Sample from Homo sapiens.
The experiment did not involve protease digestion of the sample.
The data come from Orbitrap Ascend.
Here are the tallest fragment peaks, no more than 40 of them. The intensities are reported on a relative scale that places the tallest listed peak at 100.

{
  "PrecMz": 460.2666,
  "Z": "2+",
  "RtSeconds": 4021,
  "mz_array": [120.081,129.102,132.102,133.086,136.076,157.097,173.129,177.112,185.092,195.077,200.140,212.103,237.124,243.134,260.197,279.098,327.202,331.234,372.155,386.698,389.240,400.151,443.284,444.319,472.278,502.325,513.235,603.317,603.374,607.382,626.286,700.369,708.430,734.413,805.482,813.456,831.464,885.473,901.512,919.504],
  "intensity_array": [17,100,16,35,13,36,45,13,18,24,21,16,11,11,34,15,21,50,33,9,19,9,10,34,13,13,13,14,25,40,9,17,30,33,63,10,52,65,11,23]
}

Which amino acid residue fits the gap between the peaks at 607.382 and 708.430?
A difference of 101.048 is observed; it matches threonine (T), residue mass 101.048.

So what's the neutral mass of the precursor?
In daltons, 918.519, from (m/z − 1.00728) × 2.

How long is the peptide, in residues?
8 residues.

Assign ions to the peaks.
- y1+, 132.102
- imm Y, 136.076
- b2-NH3+, 195.077
- b2+, 212.103
- y2+, 260.197
- y3+, 331.234
- y4+, 444.319
- y5+, 607.382
- y6+, 708.430
- y7+, 805.482

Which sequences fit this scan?
NPTYLAKL
Conf.: 99%

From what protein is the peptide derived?
Ras GTPase-activating-like protein IQGAP1 (IQGAP1, P46940), residues 982 to 989.

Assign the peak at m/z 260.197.
m/z 260.197 represents y2+, namely the last 2 residues (KL), charge 1+.

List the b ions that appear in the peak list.
b2.